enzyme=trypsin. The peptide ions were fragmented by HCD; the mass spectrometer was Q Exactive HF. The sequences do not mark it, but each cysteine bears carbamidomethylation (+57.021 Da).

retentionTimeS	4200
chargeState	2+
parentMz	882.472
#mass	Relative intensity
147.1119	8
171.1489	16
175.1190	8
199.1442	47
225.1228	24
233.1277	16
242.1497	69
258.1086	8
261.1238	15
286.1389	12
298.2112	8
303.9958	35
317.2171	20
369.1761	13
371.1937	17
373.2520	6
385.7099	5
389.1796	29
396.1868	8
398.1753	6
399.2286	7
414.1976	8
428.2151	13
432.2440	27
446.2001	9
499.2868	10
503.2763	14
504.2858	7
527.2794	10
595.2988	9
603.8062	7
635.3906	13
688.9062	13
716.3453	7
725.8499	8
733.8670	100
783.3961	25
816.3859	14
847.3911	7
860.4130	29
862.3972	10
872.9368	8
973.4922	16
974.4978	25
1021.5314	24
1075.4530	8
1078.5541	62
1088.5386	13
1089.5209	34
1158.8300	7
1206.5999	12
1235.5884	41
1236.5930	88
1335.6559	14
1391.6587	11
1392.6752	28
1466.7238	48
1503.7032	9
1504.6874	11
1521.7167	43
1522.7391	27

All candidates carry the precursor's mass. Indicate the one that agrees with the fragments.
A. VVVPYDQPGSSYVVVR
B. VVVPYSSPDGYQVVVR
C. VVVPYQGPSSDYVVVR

C, that is, VVVPYQGPSSDYVVVR.

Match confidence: 0.99
Peaks accounted for: 175.1190: y1, 373.2520: y3, 635.3906: y5, 1021.5314: y9, 1078.5541: y10, 1206.5999: y11, 603.8062: y11^2, 1466.7238: y13, 733.8670: y13^2, 783.3961: y14^2, 199.1442: b2, 298.2112: b3, 1391.6587: b13, 595.2988: y11-NH3^2, 171.1489: a2, 389.1796: int. PYQ, 446.2001: int. PYQG